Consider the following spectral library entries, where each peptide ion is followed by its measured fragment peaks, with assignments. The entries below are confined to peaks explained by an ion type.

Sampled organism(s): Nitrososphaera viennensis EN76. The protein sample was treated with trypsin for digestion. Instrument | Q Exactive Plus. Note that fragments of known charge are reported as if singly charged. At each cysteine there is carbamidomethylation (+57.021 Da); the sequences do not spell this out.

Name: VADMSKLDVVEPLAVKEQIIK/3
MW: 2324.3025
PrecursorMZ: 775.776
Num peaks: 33
171.113 115 b2
183.149 190 internal PL-CO
185.128 156 internal LA
198.124 18 internal SK-H2O
211.144 198 internal PL
216.134 46 internal SK
260.197 95 y2
282.182 91 internal PLA
286.139 215 b3
381.250 33 internal PLAV
456.281 21 y8-NH3++
499.290 32 internal KEQI
501.340 21 y4
504.211 31 b5
612.374 61 y5-H2O
625.377 62 y11-H2O++
630.384 103 y5
642.831 21 b12++
727.385 18 b7-H2O
745.389 59 b7
758.477 230 y6
857.551 141 y7
860.417 230 b8
928.582 363 y8
931.493 26 a9
959.488 361 b9
1041.672 97 y9
1058.557 154 b10
1138.721 999 y10
1187.604 302 b11
1267.747 70 y11
1366.830 36 y12
1909.133 27 y17
Match confidence: 99%

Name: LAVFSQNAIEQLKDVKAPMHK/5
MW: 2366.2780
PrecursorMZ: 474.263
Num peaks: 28
171.113 79 internal AV
185.128 999 b2
186.087 122 internal NA
207.111 81 internal FS-CO
215.138 111 internal IE-CO
216.098 70 internal SQ
219.149 98 internal VF-CO
228.171 97 internal VK
235.107 78 internal FS
243.133 63 internal IE
247.144 107 internal VF
258.108 92 internal EQ
284.169 175 y2
284.197 582 b3
330.141 46 internal SQN
366.159 45 internal PMH
371.190 73 internal IEQ
403.269 127 a4
431.267 130 b4
512.266 612 y4
575.321 53 y10-NH3++
583.302 722 y5
703.396 58 y12-H2O++
711.399 132 y6
810.466 453 y7
925.488 114 y8
1423.766 707 y12
1536.845 200 y13
Match confidence: 99%